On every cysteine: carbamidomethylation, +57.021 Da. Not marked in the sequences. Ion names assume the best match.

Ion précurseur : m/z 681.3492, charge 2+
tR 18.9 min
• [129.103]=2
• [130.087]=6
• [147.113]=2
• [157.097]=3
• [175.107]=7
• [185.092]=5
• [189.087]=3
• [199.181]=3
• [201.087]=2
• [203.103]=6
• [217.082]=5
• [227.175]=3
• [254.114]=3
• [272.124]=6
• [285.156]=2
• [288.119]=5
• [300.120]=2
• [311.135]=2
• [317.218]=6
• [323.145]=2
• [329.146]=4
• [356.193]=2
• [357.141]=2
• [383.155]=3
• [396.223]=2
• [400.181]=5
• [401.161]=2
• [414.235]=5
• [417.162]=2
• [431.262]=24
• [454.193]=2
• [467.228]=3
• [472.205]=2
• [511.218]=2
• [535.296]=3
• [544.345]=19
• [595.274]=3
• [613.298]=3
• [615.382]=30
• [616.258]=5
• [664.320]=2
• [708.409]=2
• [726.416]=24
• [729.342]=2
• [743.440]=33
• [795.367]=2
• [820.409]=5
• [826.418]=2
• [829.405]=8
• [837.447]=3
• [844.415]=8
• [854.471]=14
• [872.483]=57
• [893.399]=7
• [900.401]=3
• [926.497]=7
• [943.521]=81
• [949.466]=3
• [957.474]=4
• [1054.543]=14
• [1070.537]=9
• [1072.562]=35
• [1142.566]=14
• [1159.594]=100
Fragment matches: 147.113 [y1]; 317.218 [y3]; 431.262 [y4]; 544.345 [y5]; 615.382 [y6]; 743.440 [y7]; 872.483 [y8]; 943.521 [y9]; 1072.562 [y10]; 1159.594 [y11]; 203.103 [b2]; 129.103 [y1-H2O]; 130.087 [y1-NH3]; 414.235 [y4-NH3]; 726.416 [y7-NH3]; 854.471 [y8-H2O]; 926.497 [y9-NH3]; 1054.543 [y10-H2O]; 1142.566 [y11-NH3]; 185.092 [b2-H2O]; 272.124 [b3-H2O]; 472.205 [b5-H2O]; 175.107 [a2]; 189.087 [internal TS]; 201.087 [internal EA]; 217.082 [internal SE]; 285.156 [internal ING]; 288.119 [internal SEA]; 311.135 [internal AEQ-H2O]; 329.146 [internal AEQ]; 356.193 [internal AING]; 400.181 [internal AEQA]; 417.162 [internal SEAE]
First choice: TTSEAEQAINGLK
Match confidence: 0.99
Close rivals: none
Modifications: none
Explained intensity: 83%
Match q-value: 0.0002
Measured neutral mass: 1360.684 Da
Order not shown by the fragments: G11-L12

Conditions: The sample was sourced from Polytomella sp. SAG 198.80. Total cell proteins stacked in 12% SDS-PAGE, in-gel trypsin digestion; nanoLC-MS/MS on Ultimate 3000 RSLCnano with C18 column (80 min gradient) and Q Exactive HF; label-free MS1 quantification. Recorded for this sample: strain: SAG 198.80; material: cells; medium: HBP medium with butyrate (1 gC/L); time: exponential growth phase. The sample was digested using trypsin. Which instrument? Q Exactive HF.